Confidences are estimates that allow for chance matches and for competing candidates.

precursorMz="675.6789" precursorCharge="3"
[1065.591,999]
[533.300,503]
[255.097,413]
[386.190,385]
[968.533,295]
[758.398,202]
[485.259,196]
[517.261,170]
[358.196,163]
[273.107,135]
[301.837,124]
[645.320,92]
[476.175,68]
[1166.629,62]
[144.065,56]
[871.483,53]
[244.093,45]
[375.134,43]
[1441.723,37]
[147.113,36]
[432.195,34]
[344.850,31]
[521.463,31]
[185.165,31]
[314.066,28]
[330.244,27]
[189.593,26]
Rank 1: (ac)-TEIVMDQTPPILQGPSEK
Confidence: 99%
Next best: -
Mods: acetylation on the N-terminus | Elemental formula: C88H145N21O31S | Matched intensity: 91% | Cleavages seen: 12 of 17 | Neutral mass: 2024.015 Da | Residues the ladder does not order: M5-Q7, G14-E17
Interpreted peaks: {"1065.591": "y10", "533.300": "y10²⁺", "255.097": "b2-H2O", "386.190": "b3", "968.533": "y9", "758.398": "y7", "485.259": "b4", "517.261": "y5", "358.196": "a3", "273.107": "b2", "645.320": "y6", "476.175": "int. MDQT", "1166.629": "y11", "144.065": "b1", "871.483": "y8", "244.093": "int. DQ", "375.134": "int. MDQ", "147.113": "y1"}

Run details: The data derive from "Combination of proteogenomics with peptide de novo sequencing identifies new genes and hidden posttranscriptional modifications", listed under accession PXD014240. Taxon: Sordaria macrospora. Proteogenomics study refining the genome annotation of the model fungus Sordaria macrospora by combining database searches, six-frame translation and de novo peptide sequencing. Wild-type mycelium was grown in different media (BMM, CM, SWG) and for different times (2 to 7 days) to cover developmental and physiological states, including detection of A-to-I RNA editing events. Sample conditions: strain: R19027 (wild type); genotype: wild type; genome: PRJNA391581; material: mycelium; time: 7 days; medium: BMM liquid medium; method: trypsin digestion, pH 8. Proteolysis: trypsin.